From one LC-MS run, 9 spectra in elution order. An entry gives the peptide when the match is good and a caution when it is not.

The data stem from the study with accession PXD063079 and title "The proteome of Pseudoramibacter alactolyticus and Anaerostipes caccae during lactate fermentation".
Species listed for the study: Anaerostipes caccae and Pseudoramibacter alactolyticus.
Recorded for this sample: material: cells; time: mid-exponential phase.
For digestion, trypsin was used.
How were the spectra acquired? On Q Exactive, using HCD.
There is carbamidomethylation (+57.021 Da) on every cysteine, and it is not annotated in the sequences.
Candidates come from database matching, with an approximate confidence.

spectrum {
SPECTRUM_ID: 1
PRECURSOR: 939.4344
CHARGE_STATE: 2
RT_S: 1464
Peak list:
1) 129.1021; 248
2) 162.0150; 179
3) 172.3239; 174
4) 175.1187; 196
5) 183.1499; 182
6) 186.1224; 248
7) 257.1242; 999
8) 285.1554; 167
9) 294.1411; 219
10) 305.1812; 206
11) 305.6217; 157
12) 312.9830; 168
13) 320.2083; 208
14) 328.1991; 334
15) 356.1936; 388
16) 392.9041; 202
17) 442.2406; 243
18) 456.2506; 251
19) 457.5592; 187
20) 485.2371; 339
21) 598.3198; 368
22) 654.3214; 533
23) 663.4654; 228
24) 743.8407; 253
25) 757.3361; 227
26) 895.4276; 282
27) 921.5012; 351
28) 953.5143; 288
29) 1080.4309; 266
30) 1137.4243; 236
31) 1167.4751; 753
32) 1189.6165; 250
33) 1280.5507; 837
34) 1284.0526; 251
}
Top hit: AANVELISYCSP(+15.99)DHGTK [25%]
Annotated peaks: y1-H2O (129.1021), b3 (257.1242), int. ANV (285.1554), y3 (305.1812), a4 (328.1991), b4 (356.1936), y4 (442.2406), b5 (485.2371), b6 (598.3198), y7 (757.3361), y9 (1080.4309), y10 (1167.4751), y11 (1280.5507)

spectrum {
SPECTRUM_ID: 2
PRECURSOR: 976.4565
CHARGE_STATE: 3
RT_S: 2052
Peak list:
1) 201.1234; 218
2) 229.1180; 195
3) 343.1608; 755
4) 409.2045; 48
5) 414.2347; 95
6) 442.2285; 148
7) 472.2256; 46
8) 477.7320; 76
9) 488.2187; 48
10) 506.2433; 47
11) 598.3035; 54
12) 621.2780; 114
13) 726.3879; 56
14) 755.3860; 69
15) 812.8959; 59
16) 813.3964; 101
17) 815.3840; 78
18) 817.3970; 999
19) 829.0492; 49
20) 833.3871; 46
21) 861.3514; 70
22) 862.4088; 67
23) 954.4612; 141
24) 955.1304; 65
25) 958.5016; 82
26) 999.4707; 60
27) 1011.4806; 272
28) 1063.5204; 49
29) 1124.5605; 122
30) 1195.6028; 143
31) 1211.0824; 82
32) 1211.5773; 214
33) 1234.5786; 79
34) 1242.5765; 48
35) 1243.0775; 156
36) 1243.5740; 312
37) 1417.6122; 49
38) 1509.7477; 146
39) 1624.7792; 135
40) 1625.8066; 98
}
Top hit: DLNVPM(+15.99)DKCNVN(+0.98)GSGIALGHPVGCTGAR isolated at M+1 [90%]
Bonds covered: 13 of 27
Protein: Acetyl-CoA acetyltransferase (HMP0721_1667, E6MHW2)
Location: 335-362
Annotated peaks: a2 (201.1234), b2 (229.1180), b3 (343.1608), y8++ (409.2045), a4 (414.2347), b4 (442.2285), y9++ (477.7320), int. PM(+15.99)DK (488.2187), y10++ (506.2433), y12++ (598.3035), y6 (621.2780), y16++ (755.3860), y17++ (812.8959), y17++ isotope (813.3964), y8 (817.3970), y9 (954.4612), y20++ (999.4707), y10 (1011.4806), y21++ (1063.5204), y11 (1124.5605), y12 (1195.6028), y24-CH4SO++ (1211.0824), y24-CH4SO++ isotope (1211.5773), y24-NH3++ (1234.5786), y24++ (1243.0775), y24++ isotope (1243.5740), b12 (1417.6122), y16 (1509.7477), y17 (1624.7792)

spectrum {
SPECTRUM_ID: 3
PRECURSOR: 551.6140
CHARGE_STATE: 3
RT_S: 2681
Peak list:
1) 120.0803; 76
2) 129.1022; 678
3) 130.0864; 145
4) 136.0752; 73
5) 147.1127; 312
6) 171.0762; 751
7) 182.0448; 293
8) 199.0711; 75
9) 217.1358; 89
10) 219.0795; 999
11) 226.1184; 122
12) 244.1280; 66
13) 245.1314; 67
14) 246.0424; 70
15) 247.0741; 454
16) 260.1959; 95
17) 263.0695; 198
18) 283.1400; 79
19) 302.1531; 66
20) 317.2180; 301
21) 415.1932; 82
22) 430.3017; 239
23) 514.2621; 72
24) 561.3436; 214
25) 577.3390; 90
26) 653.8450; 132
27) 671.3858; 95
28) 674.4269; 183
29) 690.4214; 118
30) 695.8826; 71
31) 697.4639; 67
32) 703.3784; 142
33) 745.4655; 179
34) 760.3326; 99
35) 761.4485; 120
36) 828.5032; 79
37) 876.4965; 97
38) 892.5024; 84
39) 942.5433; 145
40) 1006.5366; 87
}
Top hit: DMVGDKNM(+15.99)ALMLGIK isolated at M+1 [90%] / DMVGDKNMALM(+15.99)LGIK isolated at M+1 [10%]
Too few site-determining ions to place the modification firmly.
Bonds covered: 11 of 14
Protein: Putative glycolate oxidase, subunit GlcD (HMP0721_1530, E6MHP5)
Location: 443-457
Annotated peaks, assuming the first: y1-H2O (129.1022), y1-NH3 (130.0864), y1 (147.1127), int. LM-CO (217.1358), a2 (219.0795), int. DK (244.1280), int. LM (245.1314), b2 (247.0741), y2 (260.1959), int. MLG (302.1531), y3 (317.2180), int. GDKN (415.1932), y4 (430.3017), y5 (561.3436), y12++ (653.8450), y13-CH4SO++ (671.3858), y6 (674.4269), y13++ (703.3784), y7 (745.4655), b7 (760.3326), y8-CH4SO (828.5032), y8 (892.5024), y9-CH4SO (942.5433), y9 (1006.5366)

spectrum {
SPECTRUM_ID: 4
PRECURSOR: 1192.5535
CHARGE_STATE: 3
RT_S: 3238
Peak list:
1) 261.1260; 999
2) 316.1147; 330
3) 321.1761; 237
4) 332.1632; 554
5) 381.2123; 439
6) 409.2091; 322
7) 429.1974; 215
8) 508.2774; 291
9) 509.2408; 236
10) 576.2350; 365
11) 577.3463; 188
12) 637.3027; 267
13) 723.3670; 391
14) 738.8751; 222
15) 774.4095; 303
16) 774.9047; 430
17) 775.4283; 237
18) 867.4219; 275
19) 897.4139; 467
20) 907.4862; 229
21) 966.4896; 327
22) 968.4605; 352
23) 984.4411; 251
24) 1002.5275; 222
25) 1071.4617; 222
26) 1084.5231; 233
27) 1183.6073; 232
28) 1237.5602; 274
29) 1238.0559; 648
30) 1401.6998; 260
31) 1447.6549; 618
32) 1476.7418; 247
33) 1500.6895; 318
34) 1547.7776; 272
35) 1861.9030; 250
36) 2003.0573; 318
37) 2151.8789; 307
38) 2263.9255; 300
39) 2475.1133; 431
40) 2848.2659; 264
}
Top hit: M(+15.99)LAEDPDITVPILGHSCFN(+0.98)GAFTSSPYQGMSSK isolated at M+1 [80%] / M(+15.99)LAEDPDITVPILGHSCFNGAFTSSPYQGMSSK isolated at M+2 [5%]
Either deamidation, or the instrument picked a heavier isotope.
Annotated peaks, assuming the first: b2 (261.1260), int. AED (316.1147), y3 (321.1761), b3 (332.1632), int. LAED (429.1974), y5 (509.2408), b5 (576.2350), y6 (637.3027), y8 (897.4139), y9 (984.4411), y10 (1071.4617), y23++ (1237.5602), y23++ isotope (1238.0559), y14 (1447.6549)

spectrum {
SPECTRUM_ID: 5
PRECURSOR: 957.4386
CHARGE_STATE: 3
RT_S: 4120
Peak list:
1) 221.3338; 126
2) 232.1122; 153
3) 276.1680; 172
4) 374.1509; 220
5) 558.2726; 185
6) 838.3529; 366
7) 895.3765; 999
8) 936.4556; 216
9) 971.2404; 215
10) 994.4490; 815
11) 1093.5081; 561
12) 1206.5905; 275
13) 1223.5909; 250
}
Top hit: CVNLAADMIM(+15.99)AGDADVLVVGGMENMTR isolated at M+1 [45%] / CVNLAADM(+15.99)IMAGDADVLVVGGMENMTR isolated at M+1 [45%]
Too few site-determining ions to place the modification firmly.
Protein: Acetyl-CoA acetyltransferase (HMP0721_1667, E6MHW2)
Location: 100-126
Annotated peaks, assuming the first: a2 (232.1122), y2 (276.1680), b3 (374.1509), b5 (558.2726), y7 (838.3529), y8 (895.3765), y9 (994.4490), y10 (1093.5081), y11 (1206.5905)

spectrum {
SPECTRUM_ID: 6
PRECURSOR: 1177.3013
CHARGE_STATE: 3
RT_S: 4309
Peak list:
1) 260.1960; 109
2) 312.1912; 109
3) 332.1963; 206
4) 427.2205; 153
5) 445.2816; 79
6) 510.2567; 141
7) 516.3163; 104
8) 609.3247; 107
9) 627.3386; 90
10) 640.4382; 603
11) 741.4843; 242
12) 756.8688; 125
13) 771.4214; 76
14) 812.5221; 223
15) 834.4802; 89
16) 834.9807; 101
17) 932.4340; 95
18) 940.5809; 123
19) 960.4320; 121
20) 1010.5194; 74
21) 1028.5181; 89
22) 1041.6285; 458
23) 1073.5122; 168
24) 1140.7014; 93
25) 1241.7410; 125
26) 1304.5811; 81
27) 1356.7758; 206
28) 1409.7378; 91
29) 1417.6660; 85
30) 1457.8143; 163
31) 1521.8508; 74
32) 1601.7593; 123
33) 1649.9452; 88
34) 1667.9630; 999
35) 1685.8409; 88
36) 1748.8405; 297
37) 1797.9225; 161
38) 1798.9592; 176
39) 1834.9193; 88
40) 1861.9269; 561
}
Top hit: AFLLASWPTHM(+15.99)TGTAFIPLTDTVTQATPLGILK isolated at M+1 [75%] / AFLLASWPTH(+15.99)MTGTAFIPLTDTVTQATPLGILK isolated at M+1 [10%] / AFLLASWP(+15.99)THMTGTAFIPLTDTVTQATPLGILK isolated at M+1 [5%]
Too few site-determining ions to place the modification firmly.
Protein: Ion-translocating oxidoreductase complex subunit D (rnfD, E6MFT1)
Location: 132-164
Annotated peaks, assuming the first: y2 (260.1960), int. PLT (312.1912), b3 (332.1963), int. PLTD (427.2205), b4 (445.2816), b5 (516.3163), y6 (640.4382), y7 (741.4843), b14-H2O++ (756.8688), b7-H2O (771.4214), y8 (812.5221), y16++ (834.4802), y16++ isotope (834.9807), y9 (940.5809), y10 (1041.6285), y11 (1140.7014), y12 (1241.7410), y13 (1356.7758), y14 (1457.8143), y16-H2O (1649.9452), y16 (1667.9630), b16 (1748.8405), b17-CH4SO (1797.9225), b17 (1861.9269)

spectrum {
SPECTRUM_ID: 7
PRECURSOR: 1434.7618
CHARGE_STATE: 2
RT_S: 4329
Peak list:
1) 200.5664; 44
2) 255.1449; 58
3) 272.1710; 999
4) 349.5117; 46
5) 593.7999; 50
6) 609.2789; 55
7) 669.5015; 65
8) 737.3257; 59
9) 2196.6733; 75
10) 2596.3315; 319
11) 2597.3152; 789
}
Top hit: ELAEETGLTGLPLTLIGVFSEPGRDPR isolated at M+1 [60%]
Annotated peaks: y2-NH3 (255.1449), y2 (272.1710), b25 (2596.3315), b25 isotope (2597.3152)

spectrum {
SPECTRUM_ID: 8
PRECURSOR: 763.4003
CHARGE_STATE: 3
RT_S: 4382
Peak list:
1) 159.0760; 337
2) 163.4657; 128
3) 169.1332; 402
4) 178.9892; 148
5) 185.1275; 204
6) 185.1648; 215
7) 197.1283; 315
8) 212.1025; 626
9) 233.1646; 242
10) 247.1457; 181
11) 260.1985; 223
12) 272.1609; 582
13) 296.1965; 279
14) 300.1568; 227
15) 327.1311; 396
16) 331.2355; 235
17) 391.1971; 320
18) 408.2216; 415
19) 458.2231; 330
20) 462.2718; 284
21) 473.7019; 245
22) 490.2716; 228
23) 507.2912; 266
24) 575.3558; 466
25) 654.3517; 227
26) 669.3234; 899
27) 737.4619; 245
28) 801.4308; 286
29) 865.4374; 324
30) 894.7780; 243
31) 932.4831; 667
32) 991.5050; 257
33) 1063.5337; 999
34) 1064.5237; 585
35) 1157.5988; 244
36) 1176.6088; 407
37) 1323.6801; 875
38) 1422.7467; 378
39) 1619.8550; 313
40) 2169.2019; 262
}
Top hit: SAIADPNPVVFLMNQDLMALK isolated at M+1 [99%]
Bonds covered: 13 of 20
Protein: Transketolase, C-terminal domain protein (HMP0721_0061, E6MDH9)
Location: 158-178
Annotated peaks: b2 (159.0760), int. PV-CO (169.1332), int. AI (185.1275), int. PV (197.1283), int. PN (212.1025), int. VF (247.1457), y2 (260.1985), b3 (272.1609), int. PVV (296.1965), int. IAD (300.1568), int. DPN (327.1311), y3 (331.2355), int. PNPV (408.2216), b5 (458.2231), y4 (462.2718), int. PNPVV (507.2912), y5 (575.3558), b7 (669.3234), y7-NH3 (801.4308), b9 (865.4374), y8 (932.4831), y9 (1063.5337), y10 (1176.6088), y11 (1323.6801), y12 (1422.7467)

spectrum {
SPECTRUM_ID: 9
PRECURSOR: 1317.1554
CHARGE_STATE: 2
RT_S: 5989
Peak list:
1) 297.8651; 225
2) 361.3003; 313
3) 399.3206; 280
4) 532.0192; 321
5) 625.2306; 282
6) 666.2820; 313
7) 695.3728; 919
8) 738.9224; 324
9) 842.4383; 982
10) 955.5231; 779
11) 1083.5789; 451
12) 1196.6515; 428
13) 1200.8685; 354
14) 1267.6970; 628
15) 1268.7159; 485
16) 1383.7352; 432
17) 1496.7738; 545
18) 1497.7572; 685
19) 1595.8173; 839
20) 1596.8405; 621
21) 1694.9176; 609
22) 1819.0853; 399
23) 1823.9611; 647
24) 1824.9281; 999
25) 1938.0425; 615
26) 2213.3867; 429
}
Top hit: GYASDMALEVVNDALQIFGGTGYLK isolated at M+1 [90%]
Bonds covered: 11 of 24
Protein: Rubredoxin (HMP0721_1891, E6MIQ6)
Location: 321-345
Annotated peaks: b6 (625.2306), y7 (695.3728), y8 (842.4383), y9 (955.5231), y10 (1083.5789), y11 (1196.6515), y12 (1267.6970), y14 (1496.7738), y15 (1595.8173), y16 (1694.9176), y17 (1823.9611)